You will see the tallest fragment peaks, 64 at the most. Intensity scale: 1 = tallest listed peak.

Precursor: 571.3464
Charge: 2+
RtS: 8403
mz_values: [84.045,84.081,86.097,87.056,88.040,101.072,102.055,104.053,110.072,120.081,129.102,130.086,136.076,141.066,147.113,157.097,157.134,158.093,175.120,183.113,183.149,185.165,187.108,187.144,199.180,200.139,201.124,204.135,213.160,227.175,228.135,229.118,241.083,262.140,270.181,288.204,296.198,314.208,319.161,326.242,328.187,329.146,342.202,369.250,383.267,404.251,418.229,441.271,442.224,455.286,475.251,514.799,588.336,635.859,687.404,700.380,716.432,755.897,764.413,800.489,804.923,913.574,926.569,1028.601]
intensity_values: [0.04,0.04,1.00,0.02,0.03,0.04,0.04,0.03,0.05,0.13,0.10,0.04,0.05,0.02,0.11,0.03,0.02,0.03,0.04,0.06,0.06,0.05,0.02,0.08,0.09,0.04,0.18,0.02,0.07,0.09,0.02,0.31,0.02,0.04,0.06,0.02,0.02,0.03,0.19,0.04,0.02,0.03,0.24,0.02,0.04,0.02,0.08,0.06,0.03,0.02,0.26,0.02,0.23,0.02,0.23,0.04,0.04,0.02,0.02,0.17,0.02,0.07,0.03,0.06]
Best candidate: IDILVLGVGDK
Match confidence: very strong, 99%
Alternatives: none
Formula: C52H92N12O16
Mass error: +2.5 ppm
Source protein: NADH dehydrogenase [ubiquinone] 1 alpha subcomplex assembly factor 3 (nuaf-3, Q93931)
Location: 125-135
Species: Caenorhabditis elegans
Order taken from the database: none
Fragment matches: imm(L/I) 86.097; b2 229.118; y5 475.251; b3 342.202; y7 687.404; y6 588.336; y3 319.161; a2 201.124; y8 800.489; y1 147.113; y1-H2O 129.102; int(IL-CO) 199.180; int(IL) 227.175; y4 418.229; y9 913.574; int(LV) 213.160; int(DILV) 441.271; y10 1028.601; int(VLG) 270.181; int(LV-CO) 185.165; y1-NH3 130.086; y2 262.140; int(LVLG) 383.267; int(ILV) 326.242; imm(K-NH3) 84.081; imm(D) 88.040; int(GV) 157.097; int(GVGD) 329.146; a3 314.208; y10++ 514.799; b4 455.286; int(VLGV) 369.250

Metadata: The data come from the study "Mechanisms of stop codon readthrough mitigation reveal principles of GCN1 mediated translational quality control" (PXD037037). The study covers Caenorhabditis elegans and Homo sapiens. Protein cleavage by trypsin. Peptides were fragmented with HCD and the spectra were recorded on Q Exactive HF.